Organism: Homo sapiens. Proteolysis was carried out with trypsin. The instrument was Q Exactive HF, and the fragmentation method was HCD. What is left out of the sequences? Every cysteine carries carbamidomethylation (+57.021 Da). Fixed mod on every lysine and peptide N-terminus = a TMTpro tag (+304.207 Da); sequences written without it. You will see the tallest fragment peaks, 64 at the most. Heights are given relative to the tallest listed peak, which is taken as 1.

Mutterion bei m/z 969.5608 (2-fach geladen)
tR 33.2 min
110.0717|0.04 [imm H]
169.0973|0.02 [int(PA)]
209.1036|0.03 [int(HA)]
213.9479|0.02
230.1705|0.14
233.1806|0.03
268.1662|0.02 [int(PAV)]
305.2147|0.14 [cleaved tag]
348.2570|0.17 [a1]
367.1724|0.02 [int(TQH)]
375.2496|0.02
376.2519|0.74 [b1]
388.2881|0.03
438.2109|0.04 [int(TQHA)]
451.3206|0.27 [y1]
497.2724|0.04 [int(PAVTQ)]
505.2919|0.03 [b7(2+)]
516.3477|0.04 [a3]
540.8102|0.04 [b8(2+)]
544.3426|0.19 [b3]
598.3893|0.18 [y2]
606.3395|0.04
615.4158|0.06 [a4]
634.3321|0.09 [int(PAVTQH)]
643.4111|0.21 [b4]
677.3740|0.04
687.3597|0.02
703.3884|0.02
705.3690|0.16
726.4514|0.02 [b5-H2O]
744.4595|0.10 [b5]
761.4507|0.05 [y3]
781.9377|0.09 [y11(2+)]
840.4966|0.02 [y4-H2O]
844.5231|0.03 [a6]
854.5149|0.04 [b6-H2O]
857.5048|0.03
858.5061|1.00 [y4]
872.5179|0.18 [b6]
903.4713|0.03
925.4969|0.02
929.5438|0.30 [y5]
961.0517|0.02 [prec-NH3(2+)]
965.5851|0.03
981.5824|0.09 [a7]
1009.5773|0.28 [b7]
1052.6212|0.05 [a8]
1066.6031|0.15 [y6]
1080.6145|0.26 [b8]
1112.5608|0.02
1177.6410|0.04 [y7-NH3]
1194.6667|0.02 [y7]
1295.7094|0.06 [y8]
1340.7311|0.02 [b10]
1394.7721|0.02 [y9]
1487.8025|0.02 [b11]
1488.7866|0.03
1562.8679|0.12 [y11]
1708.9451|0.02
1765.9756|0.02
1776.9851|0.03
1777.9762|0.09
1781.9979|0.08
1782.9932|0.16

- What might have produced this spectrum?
  APAVTQHAPYFK
Estimated confidence: 99%

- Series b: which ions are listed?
  b1, b3, b4, b5, b6, b7, b8, b10 and b11.